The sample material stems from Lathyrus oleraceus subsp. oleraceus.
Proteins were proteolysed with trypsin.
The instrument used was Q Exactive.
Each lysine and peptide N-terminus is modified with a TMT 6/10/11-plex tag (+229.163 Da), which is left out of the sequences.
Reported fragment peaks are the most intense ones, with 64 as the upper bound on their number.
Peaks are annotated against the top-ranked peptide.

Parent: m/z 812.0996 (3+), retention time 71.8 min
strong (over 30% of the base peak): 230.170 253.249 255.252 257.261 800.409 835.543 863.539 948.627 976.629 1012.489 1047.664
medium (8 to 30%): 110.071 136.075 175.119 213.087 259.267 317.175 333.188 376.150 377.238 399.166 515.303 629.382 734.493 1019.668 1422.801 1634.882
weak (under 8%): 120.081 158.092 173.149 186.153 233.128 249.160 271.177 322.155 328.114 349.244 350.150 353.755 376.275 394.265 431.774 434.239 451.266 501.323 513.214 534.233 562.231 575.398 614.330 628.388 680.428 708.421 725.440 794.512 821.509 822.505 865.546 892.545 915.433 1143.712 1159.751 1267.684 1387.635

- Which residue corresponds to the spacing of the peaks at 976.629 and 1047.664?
  Spacing 71.035 -> alanine (A), residue mass 71.037.

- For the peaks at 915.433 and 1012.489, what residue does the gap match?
  Here the gap is 97.056, a match for proline (P) with its residue mass of 97.053.

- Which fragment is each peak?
  b_3 863.539 | y_7 1012.489 | y_5 800.409 | intact tag 230.170 | a_3 835.543 | b_4 976.629 | b_5 1047.664 | a_4 948.627 | b_8 1422.801 | y_1 175.119 | Y immonium 136.075 | b_10 1634.882 | a_5 1019.668 | internal PDW 399.166 | b_2 734.493 | internal PYD 376.150 | b_1 377.238 | internal DP 213.087 | a_1 349.244 | y_6 915.433 | y_2-NH3 271.177 | y_10 1387.635 | y_1-NH3 158.092 | internal WY-CO 322.155 | F immonium 120.081 | y_3 451.266 | internal PDWY 562.231 | y_3-NH3 434.239 | y_4 614.330 | internal DPD 328.114 | internal WY 350.150 | internal WYY 513.214

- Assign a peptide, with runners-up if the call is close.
  FKELAPYDPDWYYIR, confident

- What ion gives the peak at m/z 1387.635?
  m/z 1387.635 is y_10: the last 10 residues (PYDPDWYYIR), charge 1+.

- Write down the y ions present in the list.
  y1, y3, y4, y5, y6, y7 and y10.

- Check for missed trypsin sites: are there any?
  missed=1; after K2.